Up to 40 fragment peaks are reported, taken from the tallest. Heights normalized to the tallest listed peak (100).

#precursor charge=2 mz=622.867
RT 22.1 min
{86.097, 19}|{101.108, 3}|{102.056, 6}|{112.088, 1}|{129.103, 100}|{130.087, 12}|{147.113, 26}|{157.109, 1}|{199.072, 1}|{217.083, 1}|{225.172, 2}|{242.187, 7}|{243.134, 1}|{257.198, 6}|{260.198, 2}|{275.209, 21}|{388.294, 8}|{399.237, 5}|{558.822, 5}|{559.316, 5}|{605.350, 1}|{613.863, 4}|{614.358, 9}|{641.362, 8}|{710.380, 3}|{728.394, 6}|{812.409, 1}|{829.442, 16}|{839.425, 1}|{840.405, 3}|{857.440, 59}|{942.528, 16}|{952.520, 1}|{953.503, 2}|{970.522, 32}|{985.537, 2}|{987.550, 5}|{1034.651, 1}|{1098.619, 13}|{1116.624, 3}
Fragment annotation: 147.113 y1, 275.209 y2, 388.294 y3, 399.237 b3, 641.362 b5, 728.394 b6, 857.440 b7, 970.522 b8, 1098.619 b9, 129.103 y1-H2O, 130.087 y1-NH3, 257.198 y2-H2O, 710.380 b6-H2O, 839.425 b7-H2O, 840.405 b7-NH3, 952.520 b8-H2O, 953.503 b8-NH3, 829.442 a7, 942.528 a8, 613.863 precursor-H2O++, 614.358 precursor-NH3++, 199.072 int ES-H2O, 217.083 int ES, 242.187 int IK, 243.134 int LE, 86.097 imm. L/I, 101.108 imm. K, 102.056 imm. E, 112.088 imm. R-NH3
Match: RLEIESEIKK
Assignment confidence: 0.99
Could also be: none found
Elemental formula: C54H97N15O18
Theoretical neutral mass: 1243.7136 Da
Share of listed intensity explained: 93%
Backbone bonds with an ion: 6 of 9
Protein's organism: Dictyostelium discoideum
Stretches of unproven order: R1-E3, I4-E5

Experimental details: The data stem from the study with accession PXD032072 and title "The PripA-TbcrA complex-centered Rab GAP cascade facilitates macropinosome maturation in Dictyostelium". The biological source of the sample is Dictyostelium discoideum. Digestion enzyme: trypsin. Setup: Q Exactive, HCD.